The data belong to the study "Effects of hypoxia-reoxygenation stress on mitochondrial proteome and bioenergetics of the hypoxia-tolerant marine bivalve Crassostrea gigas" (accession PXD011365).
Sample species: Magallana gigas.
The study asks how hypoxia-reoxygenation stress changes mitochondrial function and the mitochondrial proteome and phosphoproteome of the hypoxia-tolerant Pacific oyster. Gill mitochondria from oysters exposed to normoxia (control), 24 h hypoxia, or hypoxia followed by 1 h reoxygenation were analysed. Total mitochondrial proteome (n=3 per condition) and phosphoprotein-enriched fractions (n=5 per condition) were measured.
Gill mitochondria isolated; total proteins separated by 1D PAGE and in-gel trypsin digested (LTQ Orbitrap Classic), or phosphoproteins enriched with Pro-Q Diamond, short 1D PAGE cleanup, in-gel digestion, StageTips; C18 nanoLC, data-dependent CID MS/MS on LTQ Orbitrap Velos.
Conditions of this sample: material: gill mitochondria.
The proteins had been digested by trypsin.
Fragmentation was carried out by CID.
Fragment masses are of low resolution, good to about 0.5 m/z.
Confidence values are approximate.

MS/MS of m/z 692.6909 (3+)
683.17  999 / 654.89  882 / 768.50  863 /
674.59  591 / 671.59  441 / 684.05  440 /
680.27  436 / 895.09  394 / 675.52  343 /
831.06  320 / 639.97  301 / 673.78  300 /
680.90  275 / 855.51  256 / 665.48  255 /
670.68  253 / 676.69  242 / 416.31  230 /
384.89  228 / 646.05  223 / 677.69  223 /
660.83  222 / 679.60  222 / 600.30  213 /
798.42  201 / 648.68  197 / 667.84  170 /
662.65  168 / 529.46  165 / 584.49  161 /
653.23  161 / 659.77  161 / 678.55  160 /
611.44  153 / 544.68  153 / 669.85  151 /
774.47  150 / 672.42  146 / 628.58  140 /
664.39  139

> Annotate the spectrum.
m/z 384.89: y7++
m/z 416.31: y3+
m/z 529.46: y4+
m/z 584.49: b6+
m/z 600.30: y5+
m/z 611.44: b11++
m/z 639.97: y11++
m/z 654.89: b12++
m/z 671.59: y6+
m/z 672.42: y6+ M+1
m/z 768.50: y7+
m/z 774.47: b15++
m/z 798.42: b8+
m/z 831.06: b16++
m/z 855.51: y8+
m/z 895.09: b17++

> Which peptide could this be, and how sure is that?
ALKEAADVM[+15.9949]M[+15.9949]ESPAAIQLR (prob. 99%)

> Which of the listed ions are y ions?
y3, y4, y5, y6, y7, y8 and y11.

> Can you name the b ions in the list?
b6, b8, b11, b12, b15, b16 and b17.